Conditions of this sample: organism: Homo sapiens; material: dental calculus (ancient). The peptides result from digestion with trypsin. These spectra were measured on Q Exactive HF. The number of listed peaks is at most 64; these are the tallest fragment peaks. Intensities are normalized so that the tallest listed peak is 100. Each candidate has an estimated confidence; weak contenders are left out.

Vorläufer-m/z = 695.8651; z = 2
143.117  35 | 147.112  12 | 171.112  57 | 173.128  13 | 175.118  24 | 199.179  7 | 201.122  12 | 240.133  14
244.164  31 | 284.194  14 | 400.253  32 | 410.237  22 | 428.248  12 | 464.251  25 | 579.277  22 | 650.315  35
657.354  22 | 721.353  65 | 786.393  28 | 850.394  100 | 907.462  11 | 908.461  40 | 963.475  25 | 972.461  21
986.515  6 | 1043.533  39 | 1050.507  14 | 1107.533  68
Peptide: GLVASIEAADAM[+15.9949]VK
ID confidence: 0.99
Modifications: oxidation on M12 | Theoretical neutral mass: 1389.7174 Da | Error: -1.2 ppm | Explained intensity: 68% | Order not fixed by the main ion series: G1-L2, V3-A4, A11-V13
What each peak is:
143.117  35 a2 | 147.112  12 y1 | 171.112  57 b2 | 173.128  13 internal SI-CO | 175.118  24 ? | 199.179  7 ? | 201.122  12 internal SI | 240.133  14 ?
244.164  31 ? | 284.194  14 internal LVA | 400.253  32 a5 | 410.237  22 b5-H2O | 428.248  12 b5 | 464.251  25 y4 | 579.277  22 y5 | 650.315  35 y6
657.354  22 y7-CH4SO | 721.353  65 y7 | 786.393  28 y8-CH4SO | 850.394  100 y8 | 907.462  11 ? | 908.461  40 ? | 963.475  25 y9 | 972.461  21 ?
986.515  6 y10-CH4SO | 1043.533  39 ? | 1050.507  14 y10 | 1107.533  68 ?